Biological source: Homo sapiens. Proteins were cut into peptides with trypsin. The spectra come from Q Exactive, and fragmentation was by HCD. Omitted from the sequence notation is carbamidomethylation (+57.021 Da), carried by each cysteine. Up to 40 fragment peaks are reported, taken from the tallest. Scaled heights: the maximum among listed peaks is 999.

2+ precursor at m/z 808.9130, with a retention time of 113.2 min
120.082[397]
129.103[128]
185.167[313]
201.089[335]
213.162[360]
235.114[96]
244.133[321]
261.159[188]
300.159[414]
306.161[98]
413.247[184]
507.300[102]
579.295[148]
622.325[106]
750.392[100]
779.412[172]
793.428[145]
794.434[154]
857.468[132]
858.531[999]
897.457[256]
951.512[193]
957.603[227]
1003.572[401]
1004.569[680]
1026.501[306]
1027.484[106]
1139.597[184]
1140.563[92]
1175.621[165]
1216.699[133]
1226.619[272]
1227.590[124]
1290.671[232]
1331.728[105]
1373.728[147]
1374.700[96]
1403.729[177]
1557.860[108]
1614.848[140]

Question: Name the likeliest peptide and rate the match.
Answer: SGVFSLEFQDFVNK - 99%

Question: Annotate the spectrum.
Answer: y2 (261.159); y4 (507.300); y5 (622.325); y6 (750.392); y7 (897.457); y8 (1026.501); y9 (1139.597); y10 (1226.619); b3 (244.133); y1-H2O (129.103); immonium F (120.082)

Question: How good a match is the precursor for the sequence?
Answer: By calculation the m/z is 808.9014, which means an error of +14.4 ppm.

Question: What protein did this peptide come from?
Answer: Dual specificity mitogen-activated protein kinase kinase 1 (MAP2K1, Q02750), residues 327 to 340.

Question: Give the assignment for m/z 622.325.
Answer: The peak at m/z 622.325 comes from y5, that is, the last 5 residues (DFVNK), charge 1+.